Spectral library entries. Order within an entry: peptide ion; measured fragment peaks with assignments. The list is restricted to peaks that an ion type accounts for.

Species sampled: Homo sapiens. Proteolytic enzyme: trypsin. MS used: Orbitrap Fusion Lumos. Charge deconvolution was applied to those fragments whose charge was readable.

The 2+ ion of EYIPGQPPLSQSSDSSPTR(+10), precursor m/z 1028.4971
[
1650.796|708 = y_16
1553.736|16 = y_15
1368.664|999 = y_13
1271.615|46 = y_12
1061.474|25 = y_10
817.393|21 = y_16-NH3++
688.330|57 = b_6
557.293|32 = y_5
383.231|12 = y_3
380.194|11 = internal PGQP
293.113|79 = b_2
283.140|118 = internal PGQ
265.118|32 = a_2
]
Chance of being right: 99%